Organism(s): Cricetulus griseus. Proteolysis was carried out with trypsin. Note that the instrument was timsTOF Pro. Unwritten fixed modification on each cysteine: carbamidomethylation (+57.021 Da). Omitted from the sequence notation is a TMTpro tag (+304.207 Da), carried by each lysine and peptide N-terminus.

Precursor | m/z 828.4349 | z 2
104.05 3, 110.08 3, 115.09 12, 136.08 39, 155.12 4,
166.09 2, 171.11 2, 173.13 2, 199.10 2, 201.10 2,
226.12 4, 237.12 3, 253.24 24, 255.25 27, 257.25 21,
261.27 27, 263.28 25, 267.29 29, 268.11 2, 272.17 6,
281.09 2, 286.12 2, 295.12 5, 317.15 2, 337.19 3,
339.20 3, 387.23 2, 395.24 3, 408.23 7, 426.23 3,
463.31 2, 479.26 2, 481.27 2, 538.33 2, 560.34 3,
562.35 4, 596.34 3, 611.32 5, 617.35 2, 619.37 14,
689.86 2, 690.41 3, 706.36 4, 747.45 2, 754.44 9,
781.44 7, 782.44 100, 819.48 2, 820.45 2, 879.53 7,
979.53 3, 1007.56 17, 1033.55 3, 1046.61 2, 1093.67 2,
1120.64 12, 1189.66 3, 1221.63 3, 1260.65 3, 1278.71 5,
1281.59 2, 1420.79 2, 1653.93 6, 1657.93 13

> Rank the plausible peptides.
TGVGYPQLSAVME (high, 98%)

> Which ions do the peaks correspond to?
* 104.05 = Imm-M
* 136.08 = Imm-Y
* 339.20 = int. PQL
* 426.23 = int. PQLS
* 562.35 = b3
* 619.37 = b4
* 782.44 = b5
* 1007.56 = b7
* 1120.64 = b8
* 1189.66 = b9-H2O
* 1278.71 = b10

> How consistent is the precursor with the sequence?
Against the calculated m/z of 828.4353, the error is -0.5 ppm.

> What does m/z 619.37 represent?
That peak, m/z 619.37, is b4: the first 4 residues (TGVG), charge 1+.

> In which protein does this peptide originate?
GMP reductase (Gmpr2, G3HDD3), residues 192 to 204.

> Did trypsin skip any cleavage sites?
Zero missed sites.